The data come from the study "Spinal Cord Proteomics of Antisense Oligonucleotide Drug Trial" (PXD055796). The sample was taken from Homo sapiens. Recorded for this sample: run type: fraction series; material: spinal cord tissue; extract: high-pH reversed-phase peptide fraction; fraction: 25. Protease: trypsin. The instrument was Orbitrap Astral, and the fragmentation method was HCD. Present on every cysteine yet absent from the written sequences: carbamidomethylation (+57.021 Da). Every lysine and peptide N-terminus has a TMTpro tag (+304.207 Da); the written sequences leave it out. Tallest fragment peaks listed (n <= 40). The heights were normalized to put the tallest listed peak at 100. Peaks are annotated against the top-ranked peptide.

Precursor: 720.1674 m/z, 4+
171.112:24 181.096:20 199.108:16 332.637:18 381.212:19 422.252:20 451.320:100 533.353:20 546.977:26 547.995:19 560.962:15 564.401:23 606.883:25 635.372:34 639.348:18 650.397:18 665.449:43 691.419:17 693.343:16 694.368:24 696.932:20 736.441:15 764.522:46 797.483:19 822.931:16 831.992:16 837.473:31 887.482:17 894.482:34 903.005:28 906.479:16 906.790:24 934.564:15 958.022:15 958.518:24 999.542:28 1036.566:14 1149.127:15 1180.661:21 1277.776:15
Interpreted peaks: y1 451.320, y4 764.522, y3 665.449, b11 2+ 894.482, b10 2+ 837.473, b5 2+ 606.883, internal PT-CO 171.112, b12 2+ 958.518, y2 564.401, b4 2+ 533.353, internal PT-H2O 181.096, b6 2+ 650.397, internal PT 199.108, b8 2+ 736.441, b16-NH3 2+ 1149.127
Candidate: KSQIFSTASDNQPTVTIK - 0.99
PTMs: only the fixed ones
Chemical formula: C109[13C]21H216N26[15N]6O39
Matched intensity: 48%
Cleavages seen: 11 of 17
Protein match: Endoplasmic reticulum chaperone BiP (HSPA5, P11021)
Residues: 447-464
Protein's organism: Homo sapiens
Order taken from the database: K1-I4, T7-A8, S9-D10, P13-T14